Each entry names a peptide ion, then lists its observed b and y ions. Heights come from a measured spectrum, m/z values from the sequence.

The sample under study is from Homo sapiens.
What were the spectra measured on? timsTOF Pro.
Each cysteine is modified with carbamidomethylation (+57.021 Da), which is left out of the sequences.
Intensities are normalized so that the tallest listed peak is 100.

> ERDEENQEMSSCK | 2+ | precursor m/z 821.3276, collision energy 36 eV
- 307.143 <100> y2
- 741.291 <67> y6
- 869.349 <52> y7
- 659.263 <45> b5
- 1112.435 <43> y9
- 901.365 <42> b7
- 481.208 <32> y4
- 612.248 <29> y5
- 530.221 <28> b4
- 1030.407 <26> b8

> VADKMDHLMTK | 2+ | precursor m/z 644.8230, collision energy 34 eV
- 744.371 <100> y6
- 286.140 <60> b3
- 414.235 <60> b4
- 248.160 <54> y2
- 1041.486 <54> b9
- 1118.533 <34> y9
- 629.344 <31> y5
- 545.275 <28> b5
- 492.285 <27> y4
- 797.361 <16> b7
- 910.445 <14> b8
- 875.411 <12> y7
- 660.302 <11> b6
- 1003.506 <11> y8

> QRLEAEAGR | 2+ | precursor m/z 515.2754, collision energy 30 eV
- 503.257 <100> y5
- 727.373 <98> b6
- 632.300 <97> y6
- 285.167 <63> b2
- 798.410 <62> b7
- 527.294 <59> b4
- 745.384 <56> y7
- 398.251 <53> b3
- 303.178 <47> y3
- 598.331 <46> b5
- 855.432 <39> b8
- 232.140 <12> y2
- 432.220 <11> y4

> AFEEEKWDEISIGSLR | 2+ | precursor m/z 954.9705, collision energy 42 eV
- 348.155 <100> b3
- 632.373 <95> y6
- 745.457 <93> y7
- 432.257 <67> y4
- 874.499 <64> y8
- 375.235 <59> y3
- 606.241 <44> b5
- 989.526 <34> y9
- 1164.484 <23> b9
- 477.198 <18> b4

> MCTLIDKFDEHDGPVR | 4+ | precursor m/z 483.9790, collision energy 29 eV
- 428.262 <100> y4
- 680.347 <55> y6
- 543.289 <48> y5
- 536.246 <33> y9++
- 393.126 <30> b3
- 657.807 <26> y11++
- 924.417 <20> y8
- 405.199 <19> y7++
- 809.390 <18> y7
- 371.240 <17> y3
- 770.891 <17> y13++
- 600.294 <16> y10++
- 340.677 <16> y6++
- 1199.580 <14> y10
- 462.712 <12> y8++
- 714.349 <9> y12++
- 1071.485 <8> y9
- 821.415 <7> y14++
- 830.361 <7> b14++
- 292.078 <3> b2
- 619.294 <3> b5
- 1314.607 <3> y11
- 1427.691 <3> y12

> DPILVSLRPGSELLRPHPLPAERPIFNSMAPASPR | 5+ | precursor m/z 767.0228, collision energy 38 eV
- 439.255 <100> b4
- 941.039 <73> b17++
- 527.294 <69> y5
- 272.172 <67> y2
- 870.946 <62> y16++
- 625.356 <58> b6
- 729.371 <57> y7
- 430.241 <41> y4
- 326.171 <40> b3
- 816.403 <30> y8
- 1077.515 <25> y10
- 538.324 <14> b5
- 598.331 <14> y6

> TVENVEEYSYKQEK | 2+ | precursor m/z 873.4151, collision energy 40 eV
- 532.309 <100> y4
- 330.166 <70> b3
- 543.277 <30> b5
- 444.209 <28> b4
- 1074.510 <28> y8
- 782.404 <26> y6
- 672.320 <15> b6

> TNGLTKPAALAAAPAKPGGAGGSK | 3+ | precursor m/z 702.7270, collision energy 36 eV
- 630.321 <100> y8
- 379.711 <80> y9++
- 463.756 <68> y11++
- 829.453 <66> y10
- 926.505 <65> y11
- 519.801 <60> b11++
- 908.507 <60> b21++
- 746.418 <58> y18++
- 815.967 <56> b18++
- 273.119 <49> b3
- 419.225 <48> y5
- 499.275 <43> y12++
- 997.543 <42> y12
- 533.268 <37> y7
- 427.740 <35> b9++
- 386.203 <32> b4
- 1038.594 <32> b11
- 534.793 <32> y13++
- 980.534 <30> b23++
- 860.989 <29> y20++
- 1180.668 <29> b13
- 697.891 <24> y17++
- 758.416 <24> y9
- 917.531 <24> y21++
- 348.188 <23> y4
- 810.465 <23> y19++
- 590.838 <22> b13++
- 487.251 <22> b5
- 854.473 <22> b9
- 1491.828 <21> y18
- 291.166 <20> y3
- 484.282 <20> b10++
- 570.312 <20> y14++
- 555.319 <17> b12++
- 946.042 <17> y22++
- 216.098 <14> b2
- 1252.701 <14> y15
- 712.399 <7> b7
- 1068.580 <7> y13
- 1109.631 <7> b12
- 1139.617 <7> y14
- 615.346 <6> b6
- 967.557 <6> b10

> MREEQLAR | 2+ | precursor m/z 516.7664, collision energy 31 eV
- 858.414 <100> b7
- 487.299 <55> y4
- 674.293 <54> b5
- 288.149 <44> b2
- 546.234 <43> b4
- 745.384 <39> y6
- 901.485 <38> y7
- 787.377 <32> b6
- 616.341 <22> y5
- 246.156 <17> y2
- 417.191 <17> b3

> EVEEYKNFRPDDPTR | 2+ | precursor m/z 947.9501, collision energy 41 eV
- 373.219 <100> y3
- 700.326 <47> y6
- 358.161 <45> b3
- 487.203 <42> b4
- 488.246 <40> y4
- 1407.654 <34> b11
- 1195.574 <29> b9
- 1522.681 <8> b12
- 1408.697 <8> y11

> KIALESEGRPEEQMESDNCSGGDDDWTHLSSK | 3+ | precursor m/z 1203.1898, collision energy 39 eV
- 1203.528 <100> y10
- 426.307 <11> b4
- 321.177 <10> y3
- 1260.549 <8> y11
- 571.320 <7> y5
- 897.355 <5> y16++
- 973.474 <5> y8

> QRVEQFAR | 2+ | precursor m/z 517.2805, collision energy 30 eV
- 749.394 <100> y6
- 650.326 <81> y5
- 393.224 <58> y3
- 521.283 <57> y4
- 513.278 <56> b4
- 641.337 <43> b5
- 285.167 <39> b2
- 788.405 <17> b6
- 246.156 <14> y2
- 384.235 <13> b3
- 905.495 <11> y7
- 859.442 <6> b7